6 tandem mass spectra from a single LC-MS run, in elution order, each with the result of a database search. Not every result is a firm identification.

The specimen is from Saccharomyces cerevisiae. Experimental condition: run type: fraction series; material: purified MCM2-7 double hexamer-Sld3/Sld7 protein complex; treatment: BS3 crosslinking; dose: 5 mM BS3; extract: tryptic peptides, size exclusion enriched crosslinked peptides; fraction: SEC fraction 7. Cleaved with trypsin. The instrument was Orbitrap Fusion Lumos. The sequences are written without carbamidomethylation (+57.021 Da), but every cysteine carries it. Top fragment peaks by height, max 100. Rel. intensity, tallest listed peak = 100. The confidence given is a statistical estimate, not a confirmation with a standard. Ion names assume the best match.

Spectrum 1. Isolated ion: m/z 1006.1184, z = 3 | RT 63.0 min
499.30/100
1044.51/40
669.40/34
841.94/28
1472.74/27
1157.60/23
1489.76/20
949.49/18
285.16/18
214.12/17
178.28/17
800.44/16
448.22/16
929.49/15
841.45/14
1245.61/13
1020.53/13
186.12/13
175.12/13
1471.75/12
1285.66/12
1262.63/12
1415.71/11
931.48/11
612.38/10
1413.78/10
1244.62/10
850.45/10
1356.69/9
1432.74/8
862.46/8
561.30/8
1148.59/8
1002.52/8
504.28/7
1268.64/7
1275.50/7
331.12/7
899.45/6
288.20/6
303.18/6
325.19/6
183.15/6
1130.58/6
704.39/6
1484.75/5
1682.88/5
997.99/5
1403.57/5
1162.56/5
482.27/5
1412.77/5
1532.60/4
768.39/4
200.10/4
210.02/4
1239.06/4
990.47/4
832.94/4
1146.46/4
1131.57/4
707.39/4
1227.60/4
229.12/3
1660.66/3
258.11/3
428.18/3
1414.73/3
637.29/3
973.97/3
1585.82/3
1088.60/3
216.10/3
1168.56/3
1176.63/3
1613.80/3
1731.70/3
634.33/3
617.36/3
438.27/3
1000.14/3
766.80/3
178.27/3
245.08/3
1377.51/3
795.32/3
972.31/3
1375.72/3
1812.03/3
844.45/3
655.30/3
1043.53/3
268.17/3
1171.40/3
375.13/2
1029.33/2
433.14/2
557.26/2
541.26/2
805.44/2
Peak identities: 175.12 -> y1 +R; 303.18 -> y2 +Q; 499.30 -> y4 +PV; 612.38 -> y5 +L; 669.40 -> y6 +G; 800.44 -> y7 +M; 929.49 -> y8 +E; 1044.51 -> y9 +D; 1157.60 -> y10 +L; 1285.66 -> y11 +Q; 1356.69 -> y12 +A; 1484.75 -> y14 +GA; 1613.80 -> y15 +E; 214.12 -> b2 +NV; 285.16 -> b3 +A; 448.22 -> b4 +Y; 561.30 -> b5 +I; 1146.46 -> b10; 1275.50 -> b11 +E; 1403.57 -> b12 +Q; 1532.60 -> b13 +E; 1660.66 -> b15 +GA; 1731.70 -> b16 +A; 482.27 -> y4-17; 1268.64 -> y11-17; 634.33 -> y11-18^2; 186.12 -> a2; 200.10 -> int(AQ); 229.12 -> int(ID); 245.08 -> int(ED); 258.11 -> int(EQ); 268.17 -> int(GLP); 325.19 -> int(PVQ); 433.14 -> int(DEMG); 438.27 -> int(LPVQ)
What it could be:
1) NVAYIDD[-18.0106]EDEEQEGAAQLDEMGLPVQR (20%)
2) NVAYID[-18.0106]DEDEEQEGAAQLDEMGLPVQR (20%)
3) NVAYIDDED[-18.0106]EEQEGAAQLDEMGLPVQR (20%)
4) NVAYIDDE[-18.0106]DEEQEGAAQLDEMGLPVQR (10%)

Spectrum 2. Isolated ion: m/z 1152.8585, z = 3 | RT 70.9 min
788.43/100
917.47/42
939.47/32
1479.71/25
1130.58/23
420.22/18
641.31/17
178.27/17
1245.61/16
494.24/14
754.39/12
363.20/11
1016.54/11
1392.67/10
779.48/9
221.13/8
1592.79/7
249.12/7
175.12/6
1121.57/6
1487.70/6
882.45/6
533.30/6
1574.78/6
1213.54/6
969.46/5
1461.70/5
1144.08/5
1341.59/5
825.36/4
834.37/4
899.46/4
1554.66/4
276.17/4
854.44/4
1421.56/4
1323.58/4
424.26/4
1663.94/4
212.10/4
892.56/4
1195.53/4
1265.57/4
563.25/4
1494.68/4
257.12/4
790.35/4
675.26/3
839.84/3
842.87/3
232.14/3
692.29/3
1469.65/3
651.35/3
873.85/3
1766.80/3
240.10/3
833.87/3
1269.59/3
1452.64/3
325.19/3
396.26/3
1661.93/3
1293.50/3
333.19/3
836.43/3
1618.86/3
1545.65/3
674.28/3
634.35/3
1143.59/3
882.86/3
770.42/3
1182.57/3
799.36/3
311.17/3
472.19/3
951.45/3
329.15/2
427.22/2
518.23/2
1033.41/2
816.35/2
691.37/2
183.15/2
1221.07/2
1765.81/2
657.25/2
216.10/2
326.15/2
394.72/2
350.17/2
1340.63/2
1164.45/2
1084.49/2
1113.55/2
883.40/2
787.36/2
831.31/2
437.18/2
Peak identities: 175.12 -> y1 +R; 232.14 -> y2 +G; 333.19 -> y3 +T; 420.22 -> y4 +S; 533.30 -> y5 +I; 634.35 -> y6 +T; 691.37 -> y7 +G; 788.43 -> y8 +P; 394.72 -> y8^2; 917.47 -> y9 +E; 1016.54 -> y10 +V; 1130.58 -> y11 +N; 1245.61 -> y12 +D; 1392.67 -> y13 +F; 1479.71 -> y14 +S; 1592.79 -> y15 +I; 325.19 -> b3 +LPN; 424.26 -> b4 +V; 854.44 -> b9; 969.46 -> b10 +D; 1084.49 -> b11 +D; 1213.54 -> b12 +E; 1341.59 -> b13 +Q; 1469.65 -> b14 +Q; 770.42 -> y8-18; 899.46 -> y9-18; 1113.55 -> y11-17; 1461.70 -> y14-18; 1574.78 -> y15-18; 651.35 -> b7-18; 836.43 -> b9-18; 951.45 -> b10-18; 1195.53 -> b12-18; 1323.58 -> b13-18; 1765.81 -> b17-98; 183.15 -> a2; 396.26 -> a4; 212.10 -> int(PN); 216.10 -> int(SAG); 257.12 -> int(QQ); 311.17 -> int(PNV); 329.15 -> int(DNV); 1766.80 -> b17-98 isotope
What it could be:
1) LPNVSSAGQDDEQQQS[+79.9663]VISFDNVEPGTISTGR as its M+1 isotope (98%)
Molecular formula: C140H224N41O59P | Order not shown by the fragments: L1-N3, S5-Q9, Q15-V17

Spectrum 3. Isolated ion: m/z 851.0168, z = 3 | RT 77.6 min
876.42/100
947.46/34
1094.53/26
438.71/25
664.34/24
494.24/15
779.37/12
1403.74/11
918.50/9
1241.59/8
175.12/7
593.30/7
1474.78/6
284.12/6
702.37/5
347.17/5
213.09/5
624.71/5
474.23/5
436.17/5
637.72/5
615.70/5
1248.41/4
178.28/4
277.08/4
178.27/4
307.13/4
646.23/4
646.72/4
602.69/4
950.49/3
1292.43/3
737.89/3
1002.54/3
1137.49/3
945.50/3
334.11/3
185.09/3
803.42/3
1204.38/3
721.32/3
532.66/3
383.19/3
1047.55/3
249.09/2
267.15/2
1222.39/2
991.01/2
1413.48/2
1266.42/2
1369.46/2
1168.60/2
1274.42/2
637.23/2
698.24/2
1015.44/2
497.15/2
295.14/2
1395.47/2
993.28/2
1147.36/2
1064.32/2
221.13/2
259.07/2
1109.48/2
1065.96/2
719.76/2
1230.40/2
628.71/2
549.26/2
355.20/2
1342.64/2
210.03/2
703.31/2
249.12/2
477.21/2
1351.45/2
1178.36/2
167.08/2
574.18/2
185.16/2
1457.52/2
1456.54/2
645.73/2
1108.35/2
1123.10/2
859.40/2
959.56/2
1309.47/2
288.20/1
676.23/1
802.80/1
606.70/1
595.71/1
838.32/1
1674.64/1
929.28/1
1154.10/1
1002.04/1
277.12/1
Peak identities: 175.12 -> y1 +R; 347.17 -> y3 +GD; 494.24 -> y4 +F; 593.30 -> y5 +V; 664.34 -> y6 +A; 779.37 -> y7 +D; 876.42 -> y8 +P; 438.71 -> y8^2; 947.46 -> y9 +A; 474.23 -> y9^2; 1094.53 -> y10 +F; 1241.59 -> y11 +F; 1342.64 -> y12 +T; 277.08 -> b2 +M[+15.9949]E; 334.11 -> b3 +G; 1108.35 -> b11; 1457.52 -> b14 +TTF; 477.21 -> y4-17; 859.40 -> y8-17; 213.09 -> b2-64; 259.07 -> b2-18; 1292.43 -> b13-18; 249.09 -> a2; 221.13 -> int(TF-28); 249.12 -> int(TF); 267.15 -> int(FF-28); 284.12 -> int(APD); 295.14 -> int(FF); 383.19 -> int(PDAV)
What it could be:
1) M[+15.9949]EGSTGFDGDATTFFAPDAVFGDR plus an aluminium ion in place of three protons (+23.958 Da), site not determined (90%)

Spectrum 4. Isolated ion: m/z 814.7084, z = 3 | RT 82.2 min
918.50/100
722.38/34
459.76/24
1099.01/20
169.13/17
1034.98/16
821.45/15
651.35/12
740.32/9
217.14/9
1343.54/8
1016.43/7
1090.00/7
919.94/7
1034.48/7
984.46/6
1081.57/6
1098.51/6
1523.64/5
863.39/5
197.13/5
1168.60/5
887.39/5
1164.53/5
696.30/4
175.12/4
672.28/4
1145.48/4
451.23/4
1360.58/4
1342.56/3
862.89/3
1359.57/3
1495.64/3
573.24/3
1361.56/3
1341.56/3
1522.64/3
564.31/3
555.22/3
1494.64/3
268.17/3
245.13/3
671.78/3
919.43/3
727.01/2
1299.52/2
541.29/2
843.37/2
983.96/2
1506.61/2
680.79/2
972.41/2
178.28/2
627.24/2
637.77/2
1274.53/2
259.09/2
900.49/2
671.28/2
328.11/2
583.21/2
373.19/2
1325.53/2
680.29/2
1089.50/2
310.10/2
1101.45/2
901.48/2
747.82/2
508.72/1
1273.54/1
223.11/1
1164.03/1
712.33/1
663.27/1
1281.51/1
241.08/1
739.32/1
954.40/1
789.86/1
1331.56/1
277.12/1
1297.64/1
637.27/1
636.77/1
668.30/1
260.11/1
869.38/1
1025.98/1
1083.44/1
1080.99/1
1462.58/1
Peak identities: 175.12 -> y1 +R; 451.23 -> y3 +FE; 564.31 -> y4 +L; 651.35 -> y5 +S; 722.38 -> y6 +A; 821.45 -> y7 +V; 918.50 -> y8 +P; 459.76 -> y8^2; 1081.57 -> y9 +Y; 541.29 -> y9^2; 1168.60 -> y10 +S; 1297.64 -> y11 +E; 245.13 -> b2 +LM; 373.19 -> b3 +Q; 627.24 -> b5 +TE[+23.9581]; 740.32 -> b6 +I; 887.39 -> b7 +F; 1016.43 -> b8 +E; 1145.48 -> b9 +E; 1274.53 -> b10 +E; 1361.56 -> b11 +S; 900.49 -> y8-18; 901.48 -> y8-17; 869.38 -> b7-18; 1343.54 -> b11-18; 1506.61 -> b12-18; 217.14 -> a2; 712.33 -> a6; 169.13 -> int(PV-28); 197.13 -> int(PV); 241.08 -> int(EE-18); 259.09 -> int(EE); 260.11 -> int(MQ); 268.17 -> int(PVA); 277.12 -> int(FE)
What it could be:
1) LMQTEIFEEESYPVASLFER, carrying an aluminium ion in place of three protons (+23.958 Da) at an undetermined site (90%)

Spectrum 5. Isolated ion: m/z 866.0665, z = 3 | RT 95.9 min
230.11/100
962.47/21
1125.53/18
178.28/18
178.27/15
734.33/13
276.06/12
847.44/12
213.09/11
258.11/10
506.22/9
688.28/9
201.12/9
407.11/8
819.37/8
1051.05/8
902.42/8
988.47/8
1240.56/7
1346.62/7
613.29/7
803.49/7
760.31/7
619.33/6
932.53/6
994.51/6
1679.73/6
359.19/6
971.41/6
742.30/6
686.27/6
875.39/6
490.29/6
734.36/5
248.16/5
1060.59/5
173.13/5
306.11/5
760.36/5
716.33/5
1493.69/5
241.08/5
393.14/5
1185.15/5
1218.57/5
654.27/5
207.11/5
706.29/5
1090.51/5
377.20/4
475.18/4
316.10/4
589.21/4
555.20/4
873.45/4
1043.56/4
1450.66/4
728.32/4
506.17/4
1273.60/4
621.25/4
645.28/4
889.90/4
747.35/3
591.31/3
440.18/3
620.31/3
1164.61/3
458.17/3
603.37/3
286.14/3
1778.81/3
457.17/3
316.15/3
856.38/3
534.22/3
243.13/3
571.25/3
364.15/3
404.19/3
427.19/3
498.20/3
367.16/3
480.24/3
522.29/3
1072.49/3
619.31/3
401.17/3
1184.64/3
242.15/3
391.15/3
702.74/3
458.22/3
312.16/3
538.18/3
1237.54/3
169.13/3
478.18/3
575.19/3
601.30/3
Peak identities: no assignments
What it could be: no confident match

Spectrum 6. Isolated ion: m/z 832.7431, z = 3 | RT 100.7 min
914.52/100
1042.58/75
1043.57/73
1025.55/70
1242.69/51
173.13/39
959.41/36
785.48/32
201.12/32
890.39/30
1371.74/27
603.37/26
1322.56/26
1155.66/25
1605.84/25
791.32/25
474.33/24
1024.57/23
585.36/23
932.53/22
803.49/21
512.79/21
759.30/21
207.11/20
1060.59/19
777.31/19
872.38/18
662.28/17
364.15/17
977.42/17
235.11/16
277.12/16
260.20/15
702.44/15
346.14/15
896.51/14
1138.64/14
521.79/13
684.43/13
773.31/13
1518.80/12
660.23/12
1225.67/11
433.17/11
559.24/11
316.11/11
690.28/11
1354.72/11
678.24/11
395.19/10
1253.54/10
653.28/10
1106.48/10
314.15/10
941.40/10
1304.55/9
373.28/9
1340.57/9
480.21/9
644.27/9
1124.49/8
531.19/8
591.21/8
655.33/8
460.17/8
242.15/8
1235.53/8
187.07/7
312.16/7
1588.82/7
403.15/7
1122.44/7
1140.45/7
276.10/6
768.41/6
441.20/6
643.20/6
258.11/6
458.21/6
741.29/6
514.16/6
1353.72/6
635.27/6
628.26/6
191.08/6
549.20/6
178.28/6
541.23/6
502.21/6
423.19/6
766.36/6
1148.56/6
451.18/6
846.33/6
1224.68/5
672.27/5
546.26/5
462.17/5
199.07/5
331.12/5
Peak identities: 260.20 -> y2 +LK; 373.28 -> y3 +L; 474.33 -> y4 +T; 603.37 -> y5 +E; 702.44 -> y6 +V; 803.49 -> y7 +T; 932.53 -> y8 +E; 1043.57 -> y9 +Q[-17.0265]; 1148.56 -> y21^2; 201.12 -> b2 +IS; 662.28 -> b7; 791.32 -> b8 +E; 890.39 -> b9 +V; 977.42 -> b10 +S; 1124.49 -> b11 +F; 1253.54 -> b12 +E; 1340.57 -> b13 +S; 585.36 -> y5-18; 684.43 -> y6-18; 785.48 -> y7-18; 914.52 -> y8-18; 1025.55 -> y9-18; 1138.64 -> y10-18; 1225.67 -> y11-18; 1354.72 -> y12-18; 1588.82 -> y14-18; 314.15 -> b3-18; 458.21 -> b5-18; 644.27 -> b7-18; 773.31 -> b8-18; 872.38 -> b9-18; 959.41 -> b10-18; 1106.48 -> b11-18; 1235.53 -> b12-18; 1322.56 -> b13-18; 173.13 -> a2; 187.07 -> int(GE); 207.11 -> int(SF-28); 235.11 -> int(SF); 276.10 -> int(SMG); 277.12 -> int(FE); 312.16 -> int(SLQ[-17.0265]); 316.11 -> int(GEE); 331.12 -> int(GSGE); 346.14 -> int(SFE-18); 364.15 -> int(SFE); 403.15 -> int(SGEE); 441.20 -> int(ESLQ[-17.0265]); 451.18 -> int(SFES)
What it could be:
1) ISMGSGEEVSFESLQ[-17.0265]ETVETLLK (60%)